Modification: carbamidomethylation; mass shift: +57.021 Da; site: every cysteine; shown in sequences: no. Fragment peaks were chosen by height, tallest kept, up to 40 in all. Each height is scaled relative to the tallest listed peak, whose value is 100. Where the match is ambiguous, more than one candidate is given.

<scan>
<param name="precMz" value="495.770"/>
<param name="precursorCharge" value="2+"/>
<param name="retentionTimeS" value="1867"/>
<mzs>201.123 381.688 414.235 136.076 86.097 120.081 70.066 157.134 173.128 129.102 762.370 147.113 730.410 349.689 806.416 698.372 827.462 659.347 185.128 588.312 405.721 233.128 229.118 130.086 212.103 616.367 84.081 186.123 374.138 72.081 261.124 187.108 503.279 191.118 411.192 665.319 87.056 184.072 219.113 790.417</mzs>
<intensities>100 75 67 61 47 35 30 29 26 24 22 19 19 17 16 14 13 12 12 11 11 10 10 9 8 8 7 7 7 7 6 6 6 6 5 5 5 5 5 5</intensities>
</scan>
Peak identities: 70.066 imm P; 84.081 imm K-NH3; 86.097 imm L/I; 87.056 imm N; 129.102 y1-H2O+; 130.086 y1-NH3+; 136.076 imm Y; 147.113 y1+; 233.128 a2+; 261.124 b2+; 405.721 y7-NH3++; 414.235 y7++; 503.279 y4+; 616.367 y5+; 730.410 y6+; 827.462 y7+
Peptide: YPNLENLK (likely, 80%); something else (unlikely, 20%)
Neutral mass: 989.525 Da

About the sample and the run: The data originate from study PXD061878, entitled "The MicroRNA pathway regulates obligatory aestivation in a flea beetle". Sample species: Psylliodes chrysocephalus. Sample details: material: whole body, adult females (pool of 4). Proteins were digested with trypsin. Instrument = Q Exactive; fragmentation = HCD.